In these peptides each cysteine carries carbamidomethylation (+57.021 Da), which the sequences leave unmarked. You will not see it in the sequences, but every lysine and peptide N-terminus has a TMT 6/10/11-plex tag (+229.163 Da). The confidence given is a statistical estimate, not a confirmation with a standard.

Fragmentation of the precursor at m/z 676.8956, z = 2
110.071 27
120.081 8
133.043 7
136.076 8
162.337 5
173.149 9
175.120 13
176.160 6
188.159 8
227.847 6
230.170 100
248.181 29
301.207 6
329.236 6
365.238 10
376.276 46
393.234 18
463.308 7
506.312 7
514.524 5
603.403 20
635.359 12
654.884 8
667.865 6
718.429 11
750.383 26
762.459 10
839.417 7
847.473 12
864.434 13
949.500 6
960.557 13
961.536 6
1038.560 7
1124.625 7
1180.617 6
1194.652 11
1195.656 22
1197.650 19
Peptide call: YLEDNIK
Confidence: 99%
Modifications: only the fixed ones
Backbone bonds with an ion: 6 of 6
Source protein: Ceruloplasmin (CP, P00450)
Protein positions: 231-237
Species: Homo sapiens
Cleavage: one end was not made by the enzyme
Identified fragments:
  376.276 y1
  603.403 y3
  718.429 y4
  847.473 y5
  960.557 y6
  393.234 b1
  635.359 b3
  750.383 b4
  864.434 b5
  365.238 a1
  136.076 imm. Y
  230.170 cleaved tag

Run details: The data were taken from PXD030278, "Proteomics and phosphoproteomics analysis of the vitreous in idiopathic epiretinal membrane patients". Species of origin: Homo sapiens. Sample details: material: vitreous humor. Enzymatic digestion was performed using trypsin. Run on Orbitrap Exploris 480, fragmented with HCD.